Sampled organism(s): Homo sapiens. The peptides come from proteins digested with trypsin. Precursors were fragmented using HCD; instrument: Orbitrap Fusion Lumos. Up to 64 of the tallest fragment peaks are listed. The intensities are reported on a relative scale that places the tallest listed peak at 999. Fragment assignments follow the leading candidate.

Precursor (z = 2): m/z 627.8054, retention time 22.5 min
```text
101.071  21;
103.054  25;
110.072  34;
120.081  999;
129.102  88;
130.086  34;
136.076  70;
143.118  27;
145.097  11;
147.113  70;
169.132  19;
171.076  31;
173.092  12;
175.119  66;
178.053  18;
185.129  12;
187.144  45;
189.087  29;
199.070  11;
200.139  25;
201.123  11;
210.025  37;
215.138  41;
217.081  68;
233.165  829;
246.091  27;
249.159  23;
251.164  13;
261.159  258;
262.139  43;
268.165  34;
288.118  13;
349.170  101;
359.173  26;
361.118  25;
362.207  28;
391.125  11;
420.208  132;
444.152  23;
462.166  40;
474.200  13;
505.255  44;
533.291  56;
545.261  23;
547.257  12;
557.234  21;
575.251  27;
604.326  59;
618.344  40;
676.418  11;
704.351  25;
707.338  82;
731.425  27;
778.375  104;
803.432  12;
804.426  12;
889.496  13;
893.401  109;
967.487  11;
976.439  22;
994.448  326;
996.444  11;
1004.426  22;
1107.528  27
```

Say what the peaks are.
y1 +K 147.113 | y2 +D 262.139 | y3 +S 349.170 | y4 +A 420.208 | y5 +L 533.291 | y6 +A 604.326 | y7 +C 707.338 | y8 +A 778.375 | y9 +D 893.401 | y10 +T 994.448 | y11 +L 1107.528 | b2 +FL 261.159 | b3 +T 362.207 | y1-18 129.102 | y1-17 130.086 | y10-18 976.439 | y11-18(2+) 545.261 | a2 233.165 | int. AL 185.129 | int. LT-28 187.144 | int. TD-28 189.087 | int. TD-18 199.070 | int. LT 215.138 | int. TD 217.081 | int. ACA 246.091 | int. TDA 288.118 | int. ACAL 359.173 | int. DACA 361.118 | int. TDAC 391.125 | imm F 120.081

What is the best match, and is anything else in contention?
1. FLTDACALASDK 99%

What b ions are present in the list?
b2 and b3.

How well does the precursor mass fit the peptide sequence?
Since the calculated m/z is 627.8054, the error works out to 0.0 ppm.

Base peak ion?
At m/z 120.081 the ion is imm F, which denotes the immonium ion of phenylalanine.

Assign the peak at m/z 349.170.
m/z 349.170: y3, the last 3 residues (SDK), charge 1+.